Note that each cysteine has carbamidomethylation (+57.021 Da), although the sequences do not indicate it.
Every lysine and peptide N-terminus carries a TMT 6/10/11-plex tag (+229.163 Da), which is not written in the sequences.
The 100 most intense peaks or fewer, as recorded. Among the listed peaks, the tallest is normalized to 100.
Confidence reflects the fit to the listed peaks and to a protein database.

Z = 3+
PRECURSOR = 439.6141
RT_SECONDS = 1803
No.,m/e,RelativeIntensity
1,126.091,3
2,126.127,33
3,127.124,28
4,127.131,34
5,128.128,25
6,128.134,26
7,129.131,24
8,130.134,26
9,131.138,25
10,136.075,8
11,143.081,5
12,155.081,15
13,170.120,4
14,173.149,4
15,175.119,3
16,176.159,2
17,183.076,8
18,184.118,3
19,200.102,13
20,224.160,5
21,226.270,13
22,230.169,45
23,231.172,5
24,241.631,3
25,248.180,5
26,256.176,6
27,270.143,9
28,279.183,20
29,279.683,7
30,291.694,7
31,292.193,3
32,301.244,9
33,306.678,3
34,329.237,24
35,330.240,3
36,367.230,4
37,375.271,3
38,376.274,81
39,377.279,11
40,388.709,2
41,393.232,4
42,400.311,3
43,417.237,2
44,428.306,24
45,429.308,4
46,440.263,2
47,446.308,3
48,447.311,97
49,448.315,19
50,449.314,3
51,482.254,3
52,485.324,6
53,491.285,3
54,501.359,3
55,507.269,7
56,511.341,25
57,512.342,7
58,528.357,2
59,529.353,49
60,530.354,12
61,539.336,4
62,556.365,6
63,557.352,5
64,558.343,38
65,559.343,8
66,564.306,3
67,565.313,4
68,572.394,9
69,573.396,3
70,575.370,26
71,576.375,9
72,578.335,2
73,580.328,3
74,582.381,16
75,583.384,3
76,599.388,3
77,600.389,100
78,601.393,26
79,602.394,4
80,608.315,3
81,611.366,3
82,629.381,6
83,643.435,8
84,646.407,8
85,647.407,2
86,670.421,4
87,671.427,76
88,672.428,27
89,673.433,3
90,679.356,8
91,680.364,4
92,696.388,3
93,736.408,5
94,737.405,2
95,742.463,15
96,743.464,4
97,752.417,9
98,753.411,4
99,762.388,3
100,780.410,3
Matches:
* VVTAAAQAK, probability 99%
Calculated mass: 1315.8229 Da
Intensity explained: 81%
Taxon: Homo sapiens
Neutral mass: 1315.820 Da
Residues the ladder does not order: none
Peak annotations: 376.274 is y1 | 447.311 is y2 | 224.160 is y2++ | 575.370 is y3 | 646.407 is y4 | 329.237 is b1 | 428.306 is b2 | 529.353 is b3 | 600.389 is b4 | 671.427 is b5 | 742.463 is b6 | 558.343 is y3-NH3 | 629.381 is y4-NH3 | 511.341 is b3-H2O | 582.381 is b4-H2O | 301.244 is a1 | 400.311 is a2 | 501.359 is a3 | 572.394 is a4 | 643.435 is a5 | 143.081 is int(AA) | 200.102 is int(AQ) | 230.169 is whole tag | 126.127 is tag reporter | 127.124 is tag reporter | 127.131 is tag reporter | 128.128 is tag reporter | 128.134 is tag reporter | 129.131 is tag reporter | 130.134 is tag reporter | 131.138 is tag reporter | 231.172 is whole tag isotope | 330.240 is b1 isotope | 377.279 is y1 isotope | 429.308 is b2 isotope | 448.315 is y2 isotope | 512.342 is b3-H2O isotope | 530.354 is b3 isotope | 559.343 is y3-NH3 isotope | 573.396 is a4 isotope | 576.375 is y3 isotope | 583.384 is b4-H2O isotope | 601.393 is b4 isotope | 602.394 is b4 2nd isotope | 647.407 is y4 isotope | 672.428 is b5 isotope | 673.433 is b5 2nd isotope | 743.464 is b6 isotope

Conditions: The sample was prepared from Homo sapiens. Recorded for this sample: strain: SaOS-2; material: osteosarcoma cells; tmt mix: MST4 overexpression and empty vector control, three replicates each. The protease used was trypsin. Spectra were acquired by HCD fragmentation; the instrument was Orbitrap Fusion.